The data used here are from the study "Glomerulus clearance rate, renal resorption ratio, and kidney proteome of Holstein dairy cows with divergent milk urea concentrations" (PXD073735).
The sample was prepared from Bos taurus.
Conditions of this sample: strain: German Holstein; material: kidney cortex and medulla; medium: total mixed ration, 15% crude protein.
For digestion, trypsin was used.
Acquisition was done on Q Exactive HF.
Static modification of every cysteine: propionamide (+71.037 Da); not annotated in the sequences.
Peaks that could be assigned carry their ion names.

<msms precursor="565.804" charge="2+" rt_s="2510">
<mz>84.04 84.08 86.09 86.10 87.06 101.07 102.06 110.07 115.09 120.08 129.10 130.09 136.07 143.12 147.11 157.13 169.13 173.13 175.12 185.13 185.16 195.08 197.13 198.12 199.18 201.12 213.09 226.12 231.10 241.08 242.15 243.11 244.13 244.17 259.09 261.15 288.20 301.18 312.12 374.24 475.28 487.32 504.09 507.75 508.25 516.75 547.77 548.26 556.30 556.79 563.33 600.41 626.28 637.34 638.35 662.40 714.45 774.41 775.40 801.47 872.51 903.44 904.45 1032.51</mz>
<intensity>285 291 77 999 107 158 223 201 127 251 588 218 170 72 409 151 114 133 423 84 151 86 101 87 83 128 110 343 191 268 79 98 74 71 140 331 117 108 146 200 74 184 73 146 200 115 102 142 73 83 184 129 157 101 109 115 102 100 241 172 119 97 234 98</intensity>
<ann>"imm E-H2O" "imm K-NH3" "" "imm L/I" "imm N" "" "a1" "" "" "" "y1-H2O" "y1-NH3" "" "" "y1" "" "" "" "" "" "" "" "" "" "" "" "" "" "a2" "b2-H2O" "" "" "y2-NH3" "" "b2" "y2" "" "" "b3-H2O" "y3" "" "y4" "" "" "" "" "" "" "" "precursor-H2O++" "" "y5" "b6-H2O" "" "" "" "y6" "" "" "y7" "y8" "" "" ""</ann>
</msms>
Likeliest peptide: EEASNLLLNK, fair, 75%; EEASNILLNK, speculative, 25%